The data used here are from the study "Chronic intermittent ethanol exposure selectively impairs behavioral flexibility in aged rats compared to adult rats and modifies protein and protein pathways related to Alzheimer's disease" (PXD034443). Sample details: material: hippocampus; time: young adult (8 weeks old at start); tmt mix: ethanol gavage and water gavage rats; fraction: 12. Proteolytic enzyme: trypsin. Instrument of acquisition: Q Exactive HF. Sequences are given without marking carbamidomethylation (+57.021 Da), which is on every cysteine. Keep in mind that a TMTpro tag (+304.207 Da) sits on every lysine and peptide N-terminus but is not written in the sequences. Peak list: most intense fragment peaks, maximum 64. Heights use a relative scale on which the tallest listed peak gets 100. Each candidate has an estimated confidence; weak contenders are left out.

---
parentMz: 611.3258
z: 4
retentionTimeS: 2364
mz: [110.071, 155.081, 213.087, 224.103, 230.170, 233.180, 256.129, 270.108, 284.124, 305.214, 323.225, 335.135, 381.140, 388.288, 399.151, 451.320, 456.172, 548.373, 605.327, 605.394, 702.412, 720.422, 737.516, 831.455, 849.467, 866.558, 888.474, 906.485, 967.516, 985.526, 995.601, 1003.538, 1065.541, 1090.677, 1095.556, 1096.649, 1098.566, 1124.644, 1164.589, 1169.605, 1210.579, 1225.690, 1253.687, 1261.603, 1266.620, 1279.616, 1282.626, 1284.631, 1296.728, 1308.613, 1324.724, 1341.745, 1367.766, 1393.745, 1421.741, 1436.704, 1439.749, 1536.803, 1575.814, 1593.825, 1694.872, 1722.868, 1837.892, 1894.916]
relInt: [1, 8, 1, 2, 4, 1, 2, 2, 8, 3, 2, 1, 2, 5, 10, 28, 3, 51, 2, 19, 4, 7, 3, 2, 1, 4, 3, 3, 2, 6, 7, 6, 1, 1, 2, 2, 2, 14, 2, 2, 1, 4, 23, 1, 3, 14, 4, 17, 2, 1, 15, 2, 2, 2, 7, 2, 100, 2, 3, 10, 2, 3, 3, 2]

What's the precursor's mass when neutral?
It is 2441.274 Da, since (m/z − 1.00728) × 4 gives that value.

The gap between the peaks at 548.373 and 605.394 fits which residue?
The gap is 57.021, which matches glycine (G), residue mass 57.021.

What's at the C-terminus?
Lysine, written K.

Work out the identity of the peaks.
451.320 y1 +K
548.373 y2 +P
605.394 y3 +G
720.422 y4 +D
849.467 y5 +E
906.485 y6 +G
1003.538 y7 +P
737.516 b1 +K
866.558 b2 +E
995.601 b3 +E
1124.644 b4 +E
1253.687 b5 +E
1324.724 b6 +A
1439.749 b7 +D
1536.803 b8 +P
1593.825 b9 +G
1722.868 b10 +E
1837.892 b11 +D
1894.916 b12 +G
702.412 y4-H2O
831.455 y5-H2O
888.474 y6-H2O
985.526 y7-H2O
1421.741 b7-H2O
1575.814 b9-H2O
1096.649 a4
1225.690 a5
1296.728 a6
1694.872 a10
155.081 internal PG
213.087 internal DP
270.108 internal DPG
284.124 internal ADP
399.151 internal DPGE
456.172 internal PGEDG
305.214 tag ion

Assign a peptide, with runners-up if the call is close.
KEEEEADPGEDGPK [confident, 99%]

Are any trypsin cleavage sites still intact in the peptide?
It contains 1, located after K1.

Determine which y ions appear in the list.
y1, y2, y3, y4, y5, y6 and y7.